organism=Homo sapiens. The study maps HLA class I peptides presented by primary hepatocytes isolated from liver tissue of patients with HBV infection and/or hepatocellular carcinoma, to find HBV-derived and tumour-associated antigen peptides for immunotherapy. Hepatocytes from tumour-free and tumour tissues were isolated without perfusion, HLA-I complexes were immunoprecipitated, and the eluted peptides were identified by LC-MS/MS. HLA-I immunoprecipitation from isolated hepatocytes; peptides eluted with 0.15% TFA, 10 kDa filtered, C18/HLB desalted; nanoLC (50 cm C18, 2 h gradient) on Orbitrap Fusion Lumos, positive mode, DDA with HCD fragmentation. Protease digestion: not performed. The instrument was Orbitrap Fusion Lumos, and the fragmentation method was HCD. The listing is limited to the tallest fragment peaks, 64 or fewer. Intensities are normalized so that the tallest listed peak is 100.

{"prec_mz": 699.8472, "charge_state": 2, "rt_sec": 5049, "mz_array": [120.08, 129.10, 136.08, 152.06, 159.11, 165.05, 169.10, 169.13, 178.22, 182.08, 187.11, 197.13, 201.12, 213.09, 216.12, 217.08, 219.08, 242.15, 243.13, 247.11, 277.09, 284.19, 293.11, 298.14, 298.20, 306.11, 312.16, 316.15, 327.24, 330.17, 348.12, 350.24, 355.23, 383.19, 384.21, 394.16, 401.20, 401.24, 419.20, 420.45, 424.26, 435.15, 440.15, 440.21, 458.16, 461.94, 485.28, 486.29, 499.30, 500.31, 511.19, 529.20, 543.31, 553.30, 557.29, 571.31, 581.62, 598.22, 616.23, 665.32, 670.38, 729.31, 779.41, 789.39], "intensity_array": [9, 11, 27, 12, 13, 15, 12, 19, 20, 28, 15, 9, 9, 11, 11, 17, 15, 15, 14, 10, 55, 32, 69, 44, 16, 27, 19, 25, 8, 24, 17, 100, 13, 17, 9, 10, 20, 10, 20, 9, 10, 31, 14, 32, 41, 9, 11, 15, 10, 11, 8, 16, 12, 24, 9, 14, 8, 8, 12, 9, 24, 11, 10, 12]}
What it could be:
1. VSELAGLLSAM[Oxidation]EY (0.99)
Matched intensity: 48%
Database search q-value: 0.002
Taxon: Homo sapiens
Measured neutral mass: 1397.680 Da
Order not fixed by the main ion series: V1-S2, L4-G6, M11-E12
Peak identities:
- 136.08: Y immonium
- 159.11: a2
- 169.10: b2-H2O
- 182.08: y1
- 187.11: b2
- 242.15: internal LAG
- 293.11: y2-H2O
- 298.14: b3-H2O
- 306.11: internal SAM[Oxidation]
- 312.16: internal SEL-H2O
- 316.15: b3
- 330.17: internal SEL
- 348.12: internal AM[Oxidation]E
- 355.23: internal LAGL
- 394.16: y3-CH4SO
- 401.20: internal SELA
- 419.20: internal LSAM[Oxidation]
- 435.15: internal SAM[Oxidation]E
- 440.15: y3-H2O
- 458.16: y3
- 529.20: y4
- 557.29: b6
- 598.22: y5-H2O
- 616.23: y5
- 665.32: y6-CH4SO
- 670.38: b7
- 729.31: y6